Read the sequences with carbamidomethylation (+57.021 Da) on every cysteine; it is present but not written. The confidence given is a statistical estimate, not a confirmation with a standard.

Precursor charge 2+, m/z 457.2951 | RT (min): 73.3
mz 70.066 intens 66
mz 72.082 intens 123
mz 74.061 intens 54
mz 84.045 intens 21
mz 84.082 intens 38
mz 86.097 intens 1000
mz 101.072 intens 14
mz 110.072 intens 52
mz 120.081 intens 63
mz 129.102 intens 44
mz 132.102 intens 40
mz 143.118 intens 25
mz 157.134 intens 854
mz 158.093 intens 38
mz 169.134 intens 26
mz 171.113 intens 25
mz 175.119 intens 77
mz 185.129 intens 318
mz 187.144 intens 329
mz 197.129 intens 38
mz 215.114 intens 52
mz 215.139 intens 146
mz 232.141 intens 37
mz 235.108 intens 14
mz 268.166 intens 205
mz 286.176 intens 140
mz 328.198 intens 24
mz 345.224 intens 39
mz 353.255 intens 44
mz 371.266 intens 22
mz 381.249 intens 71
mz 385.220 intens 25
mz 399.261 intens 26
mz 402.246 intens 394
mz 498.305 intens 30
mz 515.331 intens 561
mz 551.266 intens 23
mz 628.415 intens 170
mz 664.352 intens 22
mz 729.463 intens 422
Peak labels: {"175.12": "y1", "232.14": "y2", "345.22": "y3", "402.25": "y4", "515.33": "y5", "628.42": "y6", "729.46": "y7", "185.13": "b2", "286.18": "b3", "399.26": "b4", "158.09": "y1-NH3", "215.11": "y2-NH3", "328.20": "y3-NH3", "385.22": "y4-NH3", "498.31": "y5-NH3", "268.17": "b3-H2O", "381.25": "b4-H2O", "157.13": "a2", "371.27": "a4", "143.12": "internal-LG-CO", "171.11": "internal-LG", "187.14": "internal-IT-CO", "197.13": "internal-IT-H2O", "215.14": "internal-IT", "74.06": "immonium T", "86.10": "immonium L/I"}
Best candidate: AITILGLGR (prob. 0.99)
Mods: none
Calculated monoisotopic mass: 912.5757 Da

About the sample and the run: The digest was prepared with trypsin. Acquisition instrument: Q Exactive.